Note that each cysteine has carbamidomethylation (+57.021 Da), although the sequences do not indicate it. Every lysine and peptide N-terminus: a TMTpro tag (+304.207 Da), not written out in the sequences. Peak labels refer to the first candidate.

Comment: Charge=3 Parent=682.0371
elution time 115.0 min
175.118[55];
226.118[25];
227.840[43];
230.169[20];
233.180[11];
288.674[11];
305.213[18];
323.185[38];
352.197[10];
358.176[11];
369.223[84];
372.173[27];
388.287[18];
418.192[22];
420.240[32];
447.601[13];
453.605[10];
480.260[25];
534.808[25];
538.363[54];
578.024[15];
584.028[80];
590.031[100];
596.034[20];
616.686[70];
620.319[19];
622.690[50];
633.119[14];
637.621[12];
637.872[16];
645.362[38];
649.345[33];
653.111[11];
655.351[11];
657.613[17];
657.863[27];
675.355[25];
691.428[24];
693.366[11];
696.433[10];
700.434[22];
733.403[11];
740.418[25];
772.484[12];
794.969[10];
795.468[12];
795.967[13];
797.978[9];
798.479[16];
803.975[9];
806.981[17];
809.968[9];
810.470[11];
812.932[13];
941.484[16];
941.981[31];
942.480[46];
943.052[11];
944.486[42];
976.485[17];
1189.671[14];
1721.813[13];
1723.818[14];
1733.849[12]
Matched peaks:
175.118: y1 +R
534.808: y6^2+
812.932: y11^2+
420.240: b1 +D
620.319: b3 +AE
733.403: b4 +L
976.485: b6 +QD
305.213: tag ion
Likeliest peptide: DAELQDQEFGKR [0.90]
Modifications: only the fixed ones; Theoretical neutral mass: 2043.0882 Da; Precursor error: +0.6 ppm; Matched intensity: 12%; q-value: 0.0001; Source protein: 182 kDa tankyrase-1-binding protein (TNKS1BP1, Q9C0C2); Location: 859-870; Organism: Homo sapiens; Observed mass: 2043.089 Da; Residues the ladder does not order: A2-E3, Q5-D6, Q7-K11

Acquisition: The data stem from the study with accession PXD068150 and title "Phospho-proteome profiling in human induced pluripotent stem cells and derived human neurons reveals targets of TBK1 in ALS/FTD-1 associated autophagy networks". The sample was prepared from Homo sapiens. The sample: method: TMTpro 18-plex, Orbitrap HCD MS2. Enzyme used for proteolysis: trypsin. These are HCD spectra.